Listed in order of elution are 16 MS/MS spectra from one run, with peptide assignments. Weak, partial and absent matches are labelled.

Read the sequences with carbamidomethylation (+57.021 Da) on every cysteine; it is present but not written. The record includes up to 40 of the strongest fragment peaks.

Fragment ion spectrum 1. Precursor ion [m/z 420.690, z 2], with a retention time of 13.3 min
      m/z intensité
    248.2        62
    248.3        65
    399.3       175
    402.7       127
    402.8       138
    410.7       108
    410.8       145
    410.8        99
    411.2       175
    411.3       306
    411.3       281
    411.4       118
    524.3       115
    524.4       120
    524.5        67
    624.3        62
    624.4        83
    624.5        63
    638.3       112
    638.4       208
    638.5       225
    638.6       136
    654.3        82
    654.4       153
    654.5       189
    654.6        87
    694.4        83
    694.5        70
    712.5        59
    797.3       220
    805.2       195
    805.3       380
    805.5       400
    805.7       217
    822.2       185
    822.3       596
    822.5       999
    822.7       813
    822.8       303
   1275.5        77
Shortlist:
#1 DSNFETK (prob. 0.75)
#2 other (prob. 0.25)
Observed mass: 839.365 Da
Fragment ions:
* 411.3 = parent-H2O(2+)
* 638.5 = y(5)
* 524.4 = y(4)
* 694.4 = b(6)
* 248.3 = y(2)

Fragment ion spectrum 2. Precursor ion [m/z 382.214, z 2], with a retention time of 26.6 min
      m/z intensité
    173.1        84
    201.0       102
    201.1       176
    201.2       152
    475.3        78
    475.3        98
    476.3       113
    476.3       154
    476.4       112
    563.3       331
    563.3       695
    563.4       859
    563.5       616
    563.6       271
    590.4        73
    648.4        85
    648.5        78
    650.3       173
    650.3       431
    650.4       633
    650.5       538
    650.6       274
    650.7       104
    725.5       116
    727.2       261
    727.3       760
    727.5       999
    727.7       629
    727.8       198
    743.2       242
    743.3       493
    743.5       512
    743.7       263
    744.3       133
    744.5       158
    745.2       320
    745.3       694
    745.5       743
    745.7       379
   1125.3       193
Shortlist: unassigned
Observed mass: 762.413 Da

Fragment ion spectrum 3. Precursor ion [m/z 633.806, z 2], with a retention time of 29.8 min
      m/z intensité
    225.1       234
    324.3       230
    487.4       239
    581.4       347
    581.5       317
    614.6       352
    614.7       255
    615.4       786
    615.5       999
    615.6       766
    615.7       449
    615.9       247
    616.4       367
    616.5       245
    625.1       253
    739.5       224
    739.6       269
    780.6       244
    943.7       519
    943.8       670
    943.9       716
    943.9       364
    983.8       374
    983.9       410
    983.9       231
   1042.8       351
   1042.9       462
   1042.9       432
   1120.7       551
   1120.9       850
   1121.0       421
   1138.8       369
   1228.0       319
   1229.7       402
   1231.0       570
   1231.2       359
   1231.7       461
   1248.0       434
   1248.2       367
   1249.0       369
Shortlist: not identified
Observed mass: 1265.597 Da

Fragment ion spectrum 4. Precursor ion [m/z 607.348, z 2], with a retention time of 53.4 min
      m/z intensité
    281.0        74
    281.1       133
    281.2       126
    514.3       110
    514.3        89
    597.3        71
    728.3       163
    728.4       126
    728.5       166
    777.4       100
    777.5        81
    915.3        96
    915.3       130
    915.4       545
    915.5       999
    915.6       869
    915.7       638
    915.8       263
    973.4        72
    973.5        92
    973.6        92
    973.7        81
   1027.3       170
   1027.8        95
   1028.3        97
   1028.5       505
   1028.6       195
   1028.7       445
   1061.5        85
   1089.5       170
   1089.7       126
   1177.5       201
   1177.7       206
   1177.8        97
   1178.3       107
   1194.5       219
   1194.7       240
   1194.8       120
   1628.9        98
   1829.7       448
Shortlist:
#1 GKLPNTSDIIR (prob. 0.45)
#2 other (prob. 0.55)
Observed mass: 1212.681 Da
Fragment ions:
* 915.5 = y(8)
* 1028.5 = y(9)
* 281.1 = b(3)-H2O

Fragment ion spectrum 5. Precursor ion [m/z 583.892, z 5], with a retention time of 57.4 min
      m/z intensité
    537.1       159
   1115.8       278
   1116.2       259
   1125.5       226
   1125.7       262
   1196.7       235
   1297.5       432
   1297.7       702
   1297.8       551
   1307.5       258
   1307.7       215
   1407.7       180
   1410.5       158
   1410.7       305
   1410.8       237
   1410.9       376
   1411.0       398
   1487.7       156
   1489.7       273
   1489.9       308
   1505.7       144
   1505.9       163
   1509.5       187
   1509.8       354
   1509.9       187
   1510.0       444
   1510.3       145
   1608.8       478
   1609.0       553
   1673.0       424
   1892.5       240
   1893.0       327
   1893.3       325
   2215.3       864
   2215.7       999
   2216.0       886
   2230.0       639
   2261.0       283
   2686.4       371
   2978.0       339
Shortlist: unassigned
Observed mass: 2914.424 Da

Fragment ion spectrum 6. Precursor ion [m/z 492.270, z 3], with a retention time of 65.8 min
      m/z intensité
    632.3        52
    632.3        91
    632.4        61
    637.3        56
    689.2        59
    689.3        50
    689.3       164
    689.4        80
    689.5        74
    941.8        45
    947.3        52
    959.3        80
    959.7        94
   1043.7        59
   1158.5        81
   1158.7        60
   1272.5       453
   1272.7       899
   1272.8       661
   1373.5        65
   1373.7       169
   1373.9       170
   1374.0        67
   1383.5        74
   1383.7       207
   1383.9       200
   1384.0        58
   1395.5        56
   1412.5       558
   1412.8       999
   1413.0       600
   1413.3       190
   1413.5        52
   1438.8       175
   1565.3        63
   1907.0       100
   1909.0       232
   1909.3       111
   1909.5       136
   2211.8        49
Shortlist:
#1 TTNDLLKPLNMSK (prob. 0.90)
Modified residues: none; Share of listed intensity explained: 19%; Protein: YmdB-like family protein (TS59_0539, A0AAE2EI21); Observed mass: 1473.788 Da; Order taken from the database: L5-K7, P8-K13
Fragment ions:
* 1272.7 = y(11)
* 1373.9 = y(12)
* 689.3 = y(6)
* 1158.5 = y(10)
* 1043.7 = y(9)
* 637.3 = y(11)(2+)

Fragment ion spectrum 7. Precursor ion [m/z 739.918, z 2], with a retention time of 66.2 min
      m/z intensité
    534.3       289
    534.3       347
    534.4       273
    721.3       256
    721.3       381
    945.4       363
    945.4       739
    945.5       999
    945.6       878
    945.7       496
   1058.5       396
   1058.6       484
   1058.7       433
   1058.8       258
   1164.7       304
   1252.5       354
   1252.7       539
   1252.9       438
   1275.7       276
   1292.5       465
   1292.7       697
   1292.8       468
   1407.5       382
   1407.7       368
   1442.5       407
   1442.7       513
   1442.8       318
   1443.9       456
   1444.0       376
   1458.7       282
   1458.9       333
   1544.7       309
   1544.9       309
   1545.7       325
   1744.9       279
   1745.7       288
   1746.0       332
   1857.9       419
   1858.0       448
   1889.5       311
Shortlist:
#1 LLGHISIGNAEINK (prob. 0.60)
#2 other (prob. 0.40)
Observed mass: 1477.821 Da
Fragment ions:
* 945.5 = y(9)
* 1252.7 = y(12)
* 1058.6 = y(10)
* 534.3 = b(5)

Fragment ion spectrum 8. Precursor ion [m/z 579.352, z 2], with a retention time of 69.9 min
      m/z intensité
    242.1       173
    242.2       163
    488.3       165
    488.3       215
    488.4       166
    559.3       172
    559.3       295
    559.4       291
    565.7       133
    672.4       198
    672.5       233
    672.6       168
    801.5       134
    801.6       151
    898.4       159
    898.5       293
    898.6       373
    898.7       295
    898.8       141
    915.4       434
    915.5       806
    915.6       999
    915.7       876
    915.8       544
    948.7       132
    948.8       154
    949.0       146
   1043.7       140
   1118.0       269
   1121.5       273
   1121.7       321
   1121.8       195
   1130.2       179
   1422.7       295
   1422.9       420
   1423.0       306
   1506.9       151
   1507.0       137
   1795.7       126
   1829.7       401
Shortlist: none found
Observed mass: 1156.689 Da

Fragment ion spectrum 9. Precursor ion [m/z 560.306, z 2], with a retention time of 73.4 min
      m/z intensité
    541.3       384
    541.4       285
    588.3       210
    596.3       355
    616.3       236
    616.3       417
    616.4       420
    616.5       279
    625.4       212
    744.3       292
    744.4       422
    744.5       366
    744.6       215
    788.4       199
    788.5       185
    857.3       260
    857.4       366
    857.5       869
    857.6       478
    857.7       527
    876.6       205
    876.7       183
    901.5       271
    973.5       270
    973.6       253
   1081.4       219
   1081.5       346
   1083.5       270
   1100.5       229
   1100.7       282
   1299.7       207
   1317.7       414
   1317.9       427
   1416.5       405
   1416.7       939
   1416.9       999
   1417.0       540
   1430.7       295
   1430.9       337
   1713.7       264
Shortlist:
#1 FDIKKDEPK (prob. 0.80)
#2 other (prob. 0.20)
Observed mass: 1118.597 Da
Fragment ions:
* 857.5 = y(7)
* 744.4 = y(6)
* 616.4 = y(5)
* 973.5 = b(8)
* 876.6 = b(7)

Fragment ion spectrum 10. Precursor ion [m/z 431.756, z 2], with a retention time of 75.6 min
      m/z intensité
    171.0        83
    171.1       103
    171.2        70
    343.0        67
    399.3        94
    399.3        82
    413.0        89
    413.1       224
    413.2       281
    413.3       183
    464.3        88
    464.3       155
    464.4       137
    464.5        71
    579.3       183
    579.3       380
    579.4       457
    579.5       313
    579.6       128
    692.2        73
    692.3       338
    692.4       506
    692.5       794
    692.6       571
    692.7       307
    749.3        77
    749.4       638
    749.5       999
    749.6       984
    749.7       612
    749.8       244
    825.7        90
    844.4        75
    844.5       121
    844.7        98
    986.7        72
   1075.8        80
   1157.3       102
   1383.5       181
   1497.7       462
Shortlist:
#1 IGIDGFLK (prob. 0.90)
Modified residues: none; Share of listed intensity explained: 25%; Protein: Acetate kinase (ackA, Q6MTX5); Observed mass: 861.497 Da; Order taken from the database: G5-K8
Fragment ions:
* 749.5 = y(7)
* 692.5 = y(6)
* 579.4 = y(5)
* 464.3 = y(4)
* 171.1 = b(2)
* 399.3 = b(4)

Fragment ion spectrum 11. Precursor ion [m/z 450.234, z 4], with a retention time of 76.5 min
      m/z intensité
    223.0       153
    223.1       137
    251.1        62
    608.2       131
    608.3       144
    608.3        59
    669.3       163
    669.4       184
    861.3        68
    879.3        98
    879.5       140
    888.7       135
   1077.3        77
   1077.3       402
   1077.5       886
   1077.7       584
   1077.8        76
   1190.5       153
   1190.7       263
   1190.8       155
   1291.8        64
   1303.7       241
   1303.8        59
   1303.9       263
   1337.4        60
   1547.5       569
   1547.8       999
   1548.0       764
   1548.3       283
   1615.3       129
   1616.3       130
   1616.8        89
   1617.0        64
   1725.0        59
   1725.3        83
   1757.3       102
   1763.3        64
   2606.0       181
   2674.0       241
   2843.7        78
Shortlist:
#1 SYDELISEIKEDTKK (prob. 0.90)
Modified residues: none; Share of listed intensity explained: 33%; Protein: Exodeoxyribonuclease VII small subunit (TS59_0106, A0AAE2JTT8); Observed mass: 1796.907 Da; Order taken from the database: S1-Y2, D3-E4, S7-E8, I9-K15
Fragment ions:
* 1547.8 = y(13)
* 1077.5 = y(9)
* 1190.7 = y(10)
* 1303.9 = y(11)
* 223.0 = a(2)
* 608.3 = b(5)
* 861.3 = y(7)
* 251.1 = b(2)

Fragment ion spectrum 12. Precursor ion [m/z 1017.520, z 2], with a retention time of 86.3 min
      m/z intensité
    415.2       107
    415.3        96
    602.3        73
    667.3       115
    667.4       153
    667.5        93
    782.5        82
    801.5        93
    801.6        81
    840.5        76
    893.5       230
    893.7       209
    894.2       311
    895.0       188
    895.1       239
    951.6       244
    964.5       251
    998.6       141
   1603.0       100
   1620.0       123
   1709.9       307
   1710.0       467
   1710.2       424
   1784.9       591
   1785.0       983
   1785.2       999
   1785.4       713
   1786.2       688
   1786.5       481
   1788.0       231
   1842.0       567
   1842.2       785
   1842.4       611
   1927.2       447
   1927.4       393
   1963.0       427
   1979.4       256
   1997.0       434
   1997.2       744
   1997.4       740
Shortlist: no peptide assigned
Observed mass: 2033.025 Da

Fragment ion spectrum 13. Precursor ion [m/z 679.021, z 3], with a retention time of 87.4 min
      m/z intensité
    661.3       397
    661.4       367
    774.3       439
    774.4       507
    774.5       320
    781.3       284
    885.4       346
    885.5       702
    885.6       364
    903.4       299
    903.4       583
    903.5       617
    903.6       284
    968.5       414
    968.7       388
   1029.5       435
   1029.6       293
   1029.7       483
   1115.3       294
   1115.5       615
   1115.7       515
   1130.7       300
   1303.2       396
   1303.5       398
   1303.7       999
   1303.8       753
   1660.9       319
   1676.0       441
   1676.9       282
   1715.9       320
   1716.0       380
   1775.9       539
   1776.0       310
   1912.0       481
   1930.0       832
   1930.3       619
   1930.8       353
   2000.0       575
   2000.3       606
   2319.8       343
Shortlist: no confident match
Observed mass: 2034.041 Da

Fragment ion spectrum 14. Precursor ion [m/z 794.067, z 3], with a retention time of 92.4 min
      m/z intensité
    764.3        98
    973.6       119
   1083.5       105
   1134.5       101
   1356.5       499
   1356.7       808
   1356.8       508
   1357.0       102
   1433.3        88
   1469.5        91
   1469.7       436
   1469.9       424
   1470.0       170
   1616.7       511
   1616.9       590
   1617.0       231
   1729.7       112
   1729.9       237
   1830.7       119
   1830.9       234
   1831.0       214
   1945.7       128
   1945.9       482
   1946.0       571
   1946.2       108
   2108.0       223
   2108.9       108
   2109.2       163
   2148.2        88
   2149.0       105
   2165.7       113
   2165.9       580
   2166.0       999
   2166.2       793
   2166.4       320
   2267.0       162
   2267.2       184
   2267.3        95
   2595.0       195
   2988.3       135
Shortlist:
#1 LTGYDTLFLPGMDHSGISTQVK (prob. 0.90)
Modified residues: none; Share of listed intensity explained: 39%; Protein: Valine--tRNA ligase (valS, Q6MTU2); Observed mass: 2379.179 Da; Order taken from the database: G3-Y4, P10-K22
Fragment ions:
* 2166.0 = y(20)
* 1356.7 = y(13)
* 1616.9 = y(15)
* 1946.0 = y(18)
* 1469.7 = y(14)
* 1729.9 = y(16)
* 1830.9 = y(17)
* 2267.2 = y(21)
* 973.6 = y(18)(2+)
* 1083.5 = y(20)(2+)
* 1134.5 = y(21)(2+)
* 764.3 = b(7)

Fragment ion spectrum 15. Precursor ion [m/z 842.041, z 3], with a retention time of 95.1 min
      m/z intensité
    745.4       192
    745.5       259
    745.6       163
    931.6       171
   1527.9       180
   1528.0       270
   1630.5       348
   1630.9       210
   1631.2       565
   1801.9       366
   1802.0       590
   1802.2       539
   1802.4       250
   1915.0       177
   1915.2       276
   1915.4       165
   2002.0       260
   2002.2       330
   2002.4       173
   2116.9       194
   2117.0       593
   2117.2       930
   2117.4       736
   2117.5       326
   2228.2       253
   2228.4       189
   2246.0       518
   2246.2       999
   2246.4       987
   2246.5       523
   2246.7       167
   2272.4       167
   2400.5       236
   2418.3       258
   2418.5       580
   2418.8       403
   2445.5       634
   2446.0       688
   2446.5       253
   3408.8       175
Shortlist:
#1 DYEDSINYLYVESLEEDYHK (prob. 0.60)
#2 other (prob. 0.40)
Observed mass: 2523.101 Da
Fragment ions:
* 2246.2 = y(18)
* 2117.2 = y(17)
* 1802.0 = y(14)
* 2002.2 = y(16)
* 1915.2 = y(15)
* 2228.2 = y(18)-H2O

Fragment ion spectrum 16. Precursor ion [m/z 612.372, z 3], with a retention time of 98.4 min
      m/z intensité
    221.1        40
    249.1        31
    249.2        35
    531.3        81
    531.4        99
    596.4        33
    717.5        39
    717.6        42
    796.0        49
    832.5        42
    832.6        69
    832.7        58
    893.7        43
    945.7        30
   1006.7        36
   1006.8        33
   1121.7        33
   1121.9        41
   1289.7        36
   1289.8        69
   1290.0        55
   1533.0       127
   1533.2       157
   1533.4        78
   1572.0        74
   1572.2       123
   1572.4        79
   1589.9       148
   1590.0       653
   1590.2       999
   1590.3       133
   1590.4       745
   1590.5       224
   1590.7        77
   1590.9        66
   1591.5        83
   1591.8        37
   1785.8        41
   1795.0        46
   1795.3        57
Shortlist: no confident match
Observed mass: 1834.094 Da

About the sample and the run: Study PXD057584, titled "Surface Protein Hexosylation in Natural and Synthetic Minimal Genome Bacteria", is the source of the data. Species listed for the study: Mycoplasmoides genitalium G37 and Mycoplasma mycoides subsp. capri str. GM12. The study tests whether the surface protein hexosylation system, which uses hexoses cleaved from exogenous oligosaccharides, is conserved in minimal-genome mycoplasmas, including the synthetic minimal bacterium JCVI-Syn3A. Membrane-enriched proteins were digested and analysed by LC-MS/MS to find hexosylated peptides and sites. Sample details: strain: JCVI-Syn3A; material: membrane-enriched cell fraction; genotype: synthetic minimal genome; medium: SP4 medium with 3 mg/mL maltose; time: stationary phase; extract: trypsin/Lys-C digest, C18 cleanup. The digest was prepared with trypsin. Spectrometer: LTQ Orbitrap Velos Pro. Fragment masses are of low resolution, good to about 0.5 m/z.